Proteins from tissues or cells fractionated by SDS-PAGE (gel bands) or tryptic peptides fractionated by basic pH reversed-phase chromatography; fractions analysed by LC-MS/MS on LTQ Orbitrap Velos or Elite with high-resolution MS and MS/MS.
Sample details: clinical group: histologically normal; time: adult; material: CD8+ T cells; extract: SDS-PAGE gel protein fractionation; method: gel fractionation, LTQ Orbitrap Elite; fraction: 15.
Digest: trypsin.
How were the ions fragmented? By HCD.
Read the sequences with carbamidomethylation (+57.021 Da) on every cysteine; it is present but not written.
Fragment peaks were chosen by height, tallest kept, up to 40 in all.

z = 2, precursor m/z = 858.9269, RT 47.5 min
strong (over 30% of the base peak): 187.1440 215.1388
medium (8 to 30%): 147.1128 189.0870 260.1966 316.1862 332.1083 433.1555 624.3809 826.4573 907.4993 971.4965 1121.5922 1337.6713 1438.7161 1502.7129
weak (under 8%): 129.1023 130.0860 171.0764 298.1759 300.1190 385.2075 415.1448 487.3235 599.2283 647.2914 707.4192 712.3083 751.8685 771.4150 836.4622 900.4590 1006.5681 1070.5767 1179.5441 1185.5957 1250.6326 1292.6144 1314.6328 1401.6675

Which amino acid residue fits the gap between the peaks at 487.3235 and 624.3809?
The distance between the peaks is 137.0574, which fits the residue mass of histidine (H), 137.0589.

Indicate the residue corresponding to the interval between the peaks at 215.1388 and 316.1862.
The spacing of 101.0474 matches threonine (T), whose residue mass is 101.0477.

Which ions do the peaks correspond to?
y1 +K 147.1128, y2 +L 260.1966, y4 +NI 487.3235, y5 +H 624.3809, y6 +M[+15.9949] 771.4150, y7 +E 900.4590, y8 +A 971.4965, y10 +DV 1185.5957, y11 +E 1314.6328, y12 +S 1401.6675, y13 +T 1502.7129, b2 +TI 215.1388, b3 +T 316.1862, b6 +SED 647.2914, y1-H2O 129.1023, y1-NH3 130.0860, y6-CH4SO 707.4192, y7-CH4SO 836.4622, y8-CH4SO 907.4993, y9-CH4SO 1006.5681, y10-CH4SO 1121.5922, y11-CH4SO 1250.6326, y12-CH4SO 1337.6713, y13-CH4SO 1438.7161, b3-H2O 298.1759, b4-H2O 385.2075, a2 187.1440, internal TS-H2O 171.0764, internal TS 189.0870, internal SED 332.1083, internal TSED 433.1555

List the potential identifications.
TITSEDVAEM[+15.9949]HNILK
Estimated confidence: 99%

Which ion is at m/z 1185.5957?
m/z 1185.5957 = y10; the last 10 residues (DVAEMHNILK), charge 1+.